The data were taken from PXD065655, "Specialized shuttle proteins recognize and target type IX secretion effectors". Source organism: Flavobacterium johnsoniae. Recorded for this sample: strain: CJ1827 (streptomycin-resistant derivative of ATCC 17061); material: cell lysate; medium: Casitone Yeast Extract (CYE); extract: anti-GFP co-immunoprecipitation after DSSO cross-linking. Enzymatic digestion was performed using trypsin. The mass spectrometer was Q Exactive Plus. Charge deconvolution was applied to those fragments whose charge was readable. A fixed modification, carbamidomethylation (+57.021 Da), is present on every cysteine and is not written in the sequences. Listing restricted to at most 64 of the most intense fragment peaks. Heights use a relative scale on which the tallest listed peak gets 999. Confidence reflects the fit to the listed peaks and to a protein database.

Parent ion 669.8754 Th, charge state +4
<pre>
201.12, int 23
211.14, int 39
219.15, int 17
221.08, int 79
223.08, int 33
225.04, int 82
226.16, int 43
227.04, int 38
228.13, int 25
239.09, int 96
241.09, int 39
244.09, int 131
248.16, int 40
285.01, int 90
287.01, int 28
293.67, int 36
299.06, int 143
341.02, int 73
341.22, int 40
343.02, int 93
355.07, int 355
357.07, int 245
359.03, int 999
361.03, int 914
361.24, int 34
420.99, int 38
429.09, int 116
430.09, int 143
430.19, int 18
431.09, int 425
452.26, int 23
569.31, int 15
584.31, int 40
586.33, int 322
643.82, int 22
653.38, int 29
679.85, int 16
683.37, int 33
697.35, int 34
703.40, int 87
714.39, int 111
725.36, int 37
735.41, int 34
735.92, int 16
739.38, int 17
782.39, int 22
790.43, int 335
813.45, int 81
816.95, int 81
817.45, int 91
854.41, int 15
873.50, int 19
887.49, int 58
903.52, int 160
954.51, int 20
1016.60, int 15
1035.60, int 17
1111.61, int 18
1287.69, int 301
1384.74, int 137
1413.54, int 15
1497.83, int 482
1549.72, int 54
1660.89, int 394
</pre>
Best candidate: MANPKPLAIVHDPLYIISNDLLTK (confidence 90%)
Modified residues: none; Calculated mass: 2675.4720 Da; Precursor error: +0.2 ppm; Cleavages seen: 10 of 23; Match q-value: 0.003; Source protein: Dipeptidyl-peptidase (SAMN05444388_103407, A0A1M5LBB3); Precursor neutral mass: 2675.472 Da
Peak annotations: [(248.16, "y2"), (361.24, "y3"), (703.40, "y6"), (790.43, "y7"), (903.52, "y8"), (452.26, "y8^2"), (1016.60, "y9"), (1035.60, "b10"), (1287.69, "b12"), (1384.74, "b13"), (1497.83, "b14"), (1660.89, "b15"), (887.49, "b16^2"), (430.19, "int ISND")]